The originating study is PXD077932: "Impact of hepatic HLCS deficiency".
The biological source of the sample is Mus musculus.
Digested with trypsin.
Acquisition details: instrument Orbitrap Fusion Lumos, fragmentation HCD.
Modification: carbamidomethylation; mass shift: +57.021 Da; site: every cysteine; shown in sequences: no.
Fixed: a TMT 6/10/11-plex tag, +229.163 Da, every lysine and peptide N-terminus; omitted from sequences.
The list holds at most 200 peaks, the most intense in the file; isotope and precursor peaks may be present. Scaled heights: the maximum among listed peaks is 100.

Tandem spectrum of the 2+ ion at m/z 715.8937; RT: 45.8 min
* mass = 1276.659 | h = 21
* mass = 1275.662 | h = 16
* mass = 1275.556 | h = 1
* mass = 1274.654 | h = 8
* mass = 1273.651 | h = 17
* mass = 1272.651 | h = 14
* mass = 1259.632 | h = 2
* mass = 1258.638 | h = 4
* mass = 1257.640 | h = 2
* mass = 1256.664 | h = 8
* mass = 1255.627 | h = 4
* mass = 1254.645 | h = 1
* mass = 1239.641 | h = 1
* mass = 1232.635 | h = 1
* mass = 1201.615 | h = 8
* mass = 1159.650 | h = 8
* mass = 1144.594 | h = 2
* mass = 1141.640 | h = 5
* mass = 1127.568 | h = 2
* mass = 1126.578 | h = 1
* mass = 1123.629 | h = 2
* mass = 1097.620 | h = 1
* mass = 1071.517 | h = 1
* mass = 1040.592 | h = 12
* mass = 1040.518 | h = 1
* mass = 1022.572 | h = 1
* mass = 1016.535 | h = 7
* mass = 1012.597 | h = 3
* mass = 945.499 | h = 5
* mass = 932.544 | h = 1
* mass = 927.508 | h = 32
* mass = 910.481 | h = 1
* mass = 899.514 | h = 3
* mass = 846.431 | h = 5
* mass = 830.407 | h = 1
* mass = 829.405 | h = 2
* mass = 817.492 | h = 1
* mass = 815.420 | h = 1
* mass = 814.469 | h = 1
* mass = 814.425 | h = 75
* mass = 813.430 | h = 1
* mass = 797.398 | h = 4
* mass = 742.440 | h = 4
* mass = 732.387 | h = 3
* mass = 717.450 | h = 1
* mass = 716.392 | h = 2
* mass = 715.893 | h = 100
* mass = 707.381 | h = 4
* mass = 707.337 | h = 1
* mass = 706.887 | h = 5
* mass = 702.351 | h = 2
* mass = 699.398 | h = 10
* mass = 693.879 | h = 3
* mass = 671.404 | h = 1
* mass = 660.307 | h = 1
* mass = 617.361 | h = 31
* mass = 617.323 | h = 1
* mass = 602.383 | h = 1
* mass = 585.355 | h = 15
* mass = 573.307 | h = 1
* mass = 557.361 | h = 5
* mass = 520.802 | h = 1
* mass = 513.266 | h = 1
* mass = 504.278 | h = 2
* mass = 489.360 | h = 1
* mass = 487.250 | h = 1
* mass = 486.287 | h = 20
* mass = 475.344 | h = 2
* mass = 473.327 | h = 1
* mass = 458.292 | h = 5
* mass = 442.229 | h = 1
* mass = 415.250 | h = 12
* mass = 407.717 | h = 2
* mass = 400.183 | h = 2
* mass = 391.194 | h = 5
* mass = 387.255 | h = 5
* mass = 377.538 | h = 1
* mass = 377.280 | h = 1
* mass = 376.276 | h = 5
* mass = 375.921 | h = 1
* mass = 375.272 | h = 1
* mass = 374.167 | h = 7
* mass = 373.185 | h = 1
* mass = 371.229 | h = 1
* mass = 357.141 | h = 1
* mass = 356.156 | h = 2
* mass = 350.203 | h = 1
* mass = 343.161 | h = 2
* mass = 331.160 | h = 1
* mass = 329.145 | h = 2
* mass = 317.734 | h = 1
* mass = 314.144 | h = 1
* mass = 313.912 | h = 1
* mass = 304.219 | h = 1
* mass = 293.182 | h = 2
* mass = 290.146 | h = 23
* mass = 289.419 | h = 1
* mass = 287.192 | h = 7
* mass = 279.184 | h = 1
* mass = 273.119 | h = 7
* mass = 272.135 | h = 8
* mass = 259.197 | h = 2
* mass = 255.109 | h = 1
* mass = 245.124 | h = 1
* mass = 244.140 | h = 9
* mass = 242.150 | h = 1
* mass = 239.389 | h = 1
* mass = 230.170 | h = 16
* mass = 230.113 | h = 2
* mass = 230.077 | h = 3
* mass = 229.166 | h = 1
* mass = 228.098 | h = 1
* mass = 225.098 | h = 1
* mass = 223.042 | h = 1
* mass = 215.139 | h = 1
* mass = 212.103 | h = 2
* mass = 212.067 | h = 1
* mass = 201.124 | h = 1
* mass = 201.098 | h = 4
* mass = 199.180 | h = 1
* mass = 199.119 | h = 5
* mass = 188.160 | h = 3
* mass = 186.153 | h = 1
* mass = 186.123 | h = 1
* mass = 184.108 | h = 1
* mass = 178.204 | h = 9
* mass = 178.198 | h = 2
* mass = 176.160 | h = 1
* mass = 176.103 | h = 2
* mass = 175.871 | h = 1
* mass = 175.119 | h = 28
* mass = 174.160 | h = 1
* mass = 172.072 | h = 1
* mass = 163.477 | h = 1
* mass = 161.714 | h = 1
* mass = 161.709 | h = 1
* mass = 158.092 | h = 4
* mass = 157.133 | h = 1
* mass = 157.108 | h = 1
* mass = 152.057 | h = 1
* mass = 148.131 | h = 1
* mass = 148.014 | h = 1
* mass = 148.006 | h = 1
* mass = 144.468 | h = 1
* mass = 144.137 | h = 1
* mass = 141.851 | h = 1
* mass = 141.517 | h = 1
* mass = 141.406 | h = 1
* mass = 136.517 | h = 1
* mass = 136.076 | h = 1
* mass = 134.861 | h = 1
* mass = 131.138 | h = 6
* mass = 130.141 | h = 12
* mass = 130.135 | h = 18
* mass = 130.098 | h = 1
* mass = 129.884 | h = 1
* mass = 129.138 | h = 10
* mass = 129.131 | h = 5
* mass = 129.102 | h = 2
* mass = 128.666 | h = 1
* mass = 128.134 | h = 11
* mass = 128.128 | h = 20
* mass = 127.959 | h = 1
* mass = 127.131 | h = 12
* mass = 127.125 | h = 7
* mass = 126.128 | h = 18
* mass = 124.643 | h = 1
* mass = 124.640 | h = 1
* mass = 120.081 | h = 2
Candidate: GQAVNDLITN(deam)R 99%
Precursor error: +0.0 ppm
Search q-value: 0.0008
Protein's organism: Mus musculus
Order not shown by the fragments: none
Peak annotations:
- 126.128: reporter ion
- 127.125: reporter ion
- 127.131: reporter ion
- 128.128: reporter ion
- 128.134: reporter ion
- 129.131: reporter ion
- 129.138: reporter ion
- 130.135: reporter ion
- 130.141: reporter ion
- 131.138: reporter ion
- 157.108: y1-H2O
- 158.092: y1-NH3
- 175.119: y1
- 215.139: int(IT)
- 230.077: int(ND)
- 230.170: cleaved tag
- 259.197: a1
- 272.135: y2-H2O
- 273.119: y2-NH3
- 287.192: b1
- 290.146: y2
- 329.145: int(VND)
- 343.161: int(NDL)
- 373.185: y3-H2O
- 374.167: y3-NH3
- 387.255: a2
- 391.194: y3
- 400.183: int(AVND)
- 415.250: b2
- 442.229: int(VNDL)
- 458.292: a3
- 486.287: b3
- 487.250: y4-NH3
- 504.278: y4
- 557.361: a4
- 585.355: b4
- 617.361: y5
- 671.404: a5
- 699.398: b5
- 706.887: precursor-H2O 2+
- 715.893: precursor 2+
- 716.392: precursor 2+ 13C
- 732.387: y6
- 797.398: b6-NH3
- 814.425: b6
- 829.405: y7-NH3
- 830.407: y7-NH3 13C
- 846.431: y7
- 899.514: a7
- 910.481: b7-NH3
- 927.508: b7
- 945.499: y8
- 1012.597: a8
- 1016.535: y9
- 1040.592: b8
- 1123.629: b9-H2O
- 1126.578: y10-H2O
- 1127.568: y10-NH3
- 1141.640: b9
- 1144.594: y10
- 1239.641: b10-NH3
- 1256.664: b10